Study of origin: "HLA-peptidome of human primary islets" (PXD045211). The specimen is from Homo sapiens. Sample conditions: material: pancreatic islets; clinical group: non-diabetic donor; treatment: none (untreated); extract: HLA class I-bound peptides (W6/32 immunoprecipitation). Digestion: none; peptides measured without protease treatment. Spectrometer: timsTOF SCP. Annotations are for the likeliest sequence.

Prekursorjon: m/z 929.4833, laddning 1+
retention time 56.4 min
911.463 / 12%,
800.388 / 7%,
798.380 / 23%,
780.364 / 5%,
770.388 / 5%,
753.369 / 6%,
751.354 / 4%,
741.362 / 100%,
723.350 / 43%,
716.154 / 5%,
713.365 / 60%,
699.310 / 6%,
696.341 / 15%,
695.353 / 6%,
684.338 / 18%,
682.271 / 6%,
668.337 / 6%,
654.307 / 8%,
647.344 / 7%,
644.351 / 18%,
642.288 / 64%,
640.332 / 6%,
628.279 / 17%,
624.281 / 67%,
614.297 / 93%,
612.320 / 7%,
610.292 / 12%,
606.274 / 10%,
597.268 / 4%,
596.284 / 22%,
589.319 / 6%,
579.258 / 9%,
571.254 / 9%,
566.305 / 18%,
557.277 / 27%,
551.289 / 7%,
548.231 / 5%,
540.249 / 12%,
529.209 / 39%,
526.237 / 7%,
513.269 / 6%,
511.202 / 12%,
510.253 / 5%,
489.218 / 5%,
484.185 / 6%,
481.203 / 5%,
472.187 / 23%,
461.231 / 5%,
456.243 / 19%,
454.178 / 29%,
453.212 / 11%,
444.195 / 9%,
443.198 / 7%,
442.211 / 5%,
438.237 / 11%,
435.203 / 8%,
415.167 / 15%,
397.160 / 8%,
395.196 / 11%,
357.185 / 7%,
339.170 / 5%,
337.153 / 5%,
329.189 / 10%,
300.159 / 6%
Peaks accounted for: {"644.351": "y7", "472.187": "b5", "529.209": "b6 +G", "642.288": "b7 +L", "741.362": "b8 +V", "798.380": "b9 +G", "454.178": "b5-H2O", "511.202": "b6-H2O", "624.281": "b7-H2O", "723.350": "b8-H2O", "780.364": "b9-H2O", "444.195": "a5", "614.297": "a7", "713.365": "a8", "770.388": "a9", "911.463": "parent-H2O", "300.159": "int(EGL)", "415.167": "int(PMGE)"}
Likeliest peptide: GPMGEGLVGL [very strong]
Elemental formula: C40H68N10O13S
Calculated monoisotopic mass: 928.4688 Da
Mass error: +7.8 ppm
Bond coverage: 6 of 9
Protein: Integrin alpha-3 (ITGA3, P26006)
Residues: 802-811
Organism: Homo sapiens
Neutral mass: 928.476 Da